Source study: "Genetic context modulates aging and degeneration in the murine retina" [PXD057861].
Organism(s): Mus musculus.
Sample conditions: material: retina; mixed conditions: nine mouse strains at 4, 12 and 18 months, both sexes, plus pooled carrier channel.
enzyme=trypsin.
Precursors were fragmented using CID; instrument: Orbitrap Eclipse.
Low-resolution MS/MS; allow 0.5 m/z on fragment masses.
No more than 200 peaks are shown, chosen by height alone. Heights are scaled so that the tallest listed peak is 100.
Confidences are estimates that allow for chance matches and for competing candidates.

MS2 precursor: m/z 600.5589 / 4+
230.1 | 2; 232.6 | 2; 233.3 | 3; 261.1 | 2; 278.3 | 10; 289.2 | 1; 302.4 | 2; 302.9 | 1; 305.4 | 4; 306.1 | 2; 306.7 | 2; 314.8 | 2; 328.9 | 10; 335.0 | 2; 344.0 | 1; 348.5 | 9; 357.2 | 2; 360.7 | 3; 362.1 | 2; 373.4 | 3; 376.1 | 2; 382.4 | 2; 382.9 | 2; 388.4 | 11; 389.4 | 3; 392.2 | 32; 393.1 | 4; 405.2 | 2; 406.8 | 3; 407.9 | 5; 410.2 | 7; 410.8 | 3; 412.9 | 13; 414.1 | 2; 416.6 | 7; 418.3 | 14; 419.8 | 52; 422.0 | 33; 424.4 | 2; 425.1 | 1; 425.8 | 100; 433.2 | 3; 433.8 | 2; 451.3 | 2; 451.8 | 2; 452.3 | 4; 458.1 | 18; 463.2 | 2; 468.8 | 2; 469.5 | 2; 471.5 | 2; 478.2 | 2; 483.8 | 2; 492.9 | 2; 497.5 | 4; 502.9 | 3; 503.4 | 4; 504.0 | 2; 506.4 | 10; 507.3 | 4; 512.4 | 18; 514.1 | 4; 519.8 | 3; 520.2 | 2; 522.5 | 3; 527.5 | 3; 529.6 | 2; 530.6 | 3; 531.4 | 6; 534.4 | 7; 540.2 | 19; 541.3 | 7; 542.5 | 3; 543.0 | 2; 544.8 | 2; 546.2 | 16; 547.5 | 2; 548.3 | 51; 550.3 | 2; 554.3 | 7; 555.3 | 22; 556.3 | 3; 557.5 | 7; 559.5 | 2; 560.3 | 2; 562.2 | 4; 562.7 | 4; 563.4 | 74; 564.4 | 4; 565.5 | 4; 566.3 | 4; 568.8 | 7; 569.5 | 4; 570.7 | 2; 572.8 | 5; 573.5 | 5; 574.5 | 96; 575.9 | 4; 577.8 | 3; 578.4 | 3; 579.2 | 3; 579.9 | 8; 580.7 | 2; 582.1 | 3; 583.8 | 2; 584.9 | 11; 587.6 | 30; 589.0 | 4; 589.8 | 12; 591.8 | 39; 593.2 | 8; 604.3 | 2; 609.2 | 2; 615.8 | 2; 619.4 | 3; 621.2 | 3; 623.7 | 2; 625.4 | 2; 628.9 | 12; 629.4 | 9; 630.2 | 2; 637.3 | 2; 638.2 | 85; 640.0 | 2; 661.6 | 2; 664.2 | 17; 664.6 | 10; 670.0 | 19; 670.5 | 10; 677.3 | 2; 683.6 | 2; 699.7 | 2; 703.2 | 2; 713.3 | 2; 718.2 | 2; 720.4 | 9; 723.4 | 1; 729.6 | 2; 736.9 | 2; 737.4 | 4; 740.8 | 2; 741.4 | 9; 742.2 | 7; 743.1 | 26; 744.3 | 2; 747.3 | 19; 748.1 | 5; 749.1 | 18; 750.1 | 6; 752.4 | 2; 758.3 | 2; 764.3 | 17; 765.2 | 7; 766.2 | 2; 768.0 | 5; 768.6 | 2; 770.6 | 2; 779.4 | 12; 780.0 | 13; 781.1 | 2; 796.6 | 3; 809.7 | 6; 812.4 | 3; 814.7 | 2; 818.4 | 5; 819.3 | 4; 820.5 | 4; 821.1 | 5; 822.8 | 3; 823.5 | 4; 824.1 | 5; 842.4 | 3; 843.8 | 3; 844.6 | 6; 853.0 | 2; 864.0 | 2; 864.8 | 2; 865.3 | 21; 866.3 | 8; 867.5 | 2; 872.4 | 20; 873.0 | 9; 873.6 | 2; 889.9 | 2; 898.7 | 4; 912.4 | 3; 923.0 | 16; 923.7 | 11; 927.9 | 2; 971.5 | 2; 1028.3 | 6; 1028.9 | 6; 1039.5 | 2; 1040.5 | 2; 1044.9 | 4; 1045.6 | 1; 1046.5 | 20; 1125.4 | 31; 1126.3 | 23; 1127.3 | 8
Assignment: (tmtpro)-IHTGEK(tmtpro)PYTC(cam)PDC(cam)GR - confident
Precursor mass error: +1.9 ppm
Bond coverage: 9 of 14
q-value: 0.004
From protein: Zinc finger protein 787 (Znf787, Q8BIF9)
Protein positions: 143-157
Neutral mass: 2398.206 Da
Fragment ions: 638.2 [b6++], 563.4 [y9++], 422.0 [b5++], 392.2 [y3], 1125.4 [y9], 1126.3 [y9 M+1], 555.3 [b2], 865.3 [y7], 872.4 [y12++], 764.3 [y6], 923.0 [y13++], 546.2 [b9+++], 418.3 [b1], 779.4 [y10++], 328.9 [b3++], 278.3 [b2++], 866.3 [y7 M+1], 765.2 [y6 M+1], 393.1 [y3 M+1], 842.4 [b5], 556.3 [b2 M+1], 604.3 [y5]